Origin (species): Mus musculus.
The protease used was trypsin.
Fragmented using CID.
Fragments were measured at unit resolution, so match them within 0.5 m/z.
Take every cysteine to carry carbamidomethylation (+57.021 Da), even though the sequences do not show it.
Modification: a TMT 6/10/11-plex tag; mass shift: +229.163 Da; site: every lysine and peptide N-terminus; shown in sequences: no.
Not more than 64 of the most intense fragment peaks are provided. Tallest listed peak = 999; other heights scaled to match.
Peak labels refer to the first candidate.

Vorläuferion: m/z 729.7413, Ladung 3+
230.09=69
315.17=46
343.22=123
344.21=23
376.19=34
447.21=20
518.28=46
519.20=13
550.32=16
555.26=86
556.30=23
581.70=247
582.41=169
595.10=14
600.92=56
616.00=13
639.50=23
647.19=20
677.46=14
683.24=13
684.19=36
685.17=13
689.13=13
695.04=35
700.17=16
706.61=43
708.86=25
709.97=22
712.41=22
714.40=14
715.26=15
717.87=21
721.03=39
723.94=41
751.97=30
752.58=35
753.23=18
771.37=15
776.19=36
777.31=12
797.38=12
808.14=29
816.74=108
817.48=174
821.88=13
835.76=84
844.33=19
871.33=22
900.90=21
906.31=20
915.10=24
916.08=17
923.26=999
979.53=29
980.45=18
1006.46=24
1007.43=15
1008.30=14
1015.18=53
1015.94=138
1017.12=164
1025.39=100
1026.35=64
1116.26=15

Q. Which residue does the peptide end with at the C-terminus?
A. K = lysine.

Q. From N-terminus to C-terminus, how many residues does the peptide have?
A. Its length is 15 residues.

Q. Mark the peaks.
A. 315.17 is a1; 343.22 is b1; 376.19 is y1; 447.21 is y2; 518.28 is y3; 519.20 is y3 M+1; 555.26 is b3; 556.30 is b3 M+1; 581.70 is y8 2+; 639.50 is y9 2+; 684.19 is b4; 685.17 is b4 M+1; 752.58 is y11 2+; 816.74 is y12 2+; 835.76 is b12 2+; 906.31 is b14 2+; 923.26 is y14 2+; 1025.39 is b7; 1026.35 is b7 M+1

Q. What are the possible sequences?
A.
1) IPDEIIDMVREEAAK, probability 99%